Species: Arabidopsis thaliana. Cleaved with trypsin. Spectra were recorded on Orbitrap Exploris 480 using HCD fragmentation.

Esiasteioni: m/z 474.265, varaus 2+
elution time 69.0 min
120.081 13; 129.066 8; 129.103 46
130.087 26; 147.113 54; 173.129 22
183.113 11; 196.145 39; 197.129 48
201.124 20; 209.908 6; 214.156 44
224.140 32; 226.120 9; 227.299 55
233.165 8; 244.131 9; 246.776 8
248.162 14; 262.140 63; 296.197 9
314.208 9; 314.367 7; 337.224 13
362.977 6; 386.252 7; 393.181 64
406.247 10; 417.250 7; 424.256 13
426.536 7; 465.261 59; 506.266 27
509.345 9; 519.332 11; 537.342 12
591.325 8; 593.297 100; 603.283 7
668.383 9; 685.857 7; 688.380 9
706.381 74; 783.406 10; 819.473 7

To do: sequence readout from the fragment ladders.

Precursor (2+) at m/z 474.265: neutral mass 946.515 Da.

y series, C-terminal end first, starting from the mass of water plus a proton (19.018):
y1 147.113: +128.095 = K
y2 262.140: +115.027 = D
y3 393.181: +131.041 = M
y4 506.266: +113.085 = L/I
y5 593.297: +87.031 = S
y6 706.381: +113.084 = L/I
y7 819.473: +113.092 = L/I
Delta mass, final y ion to intact peptide (MH+): 128.05 = Q

The matched peptide is QLLSIMDK, calculated mass 946.516 Da. These steps cannot tell L from I.

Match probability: 99%
Assignments:
129.10: y1-H2O
130.09: y1-NH3
147.11: y1
173.13: internal LS-CO
183.11: internal LS-H2O
201.12: internal LS
214.16: a2
224.14: b2-H2O
244.13: y2-H2O
262.14: y2
296.20: internal LLS-H2O
314.21: internal LLS
337.22: b3-H2O
393.18: y3
424.26: b4-H2O
465.26: precursor-H2O^2
506.27: y4
537.34: b5-H2O
593.30: y5
668.38: b6-H2O
706.38: y6
783.41: b7-H2O
819.47: y7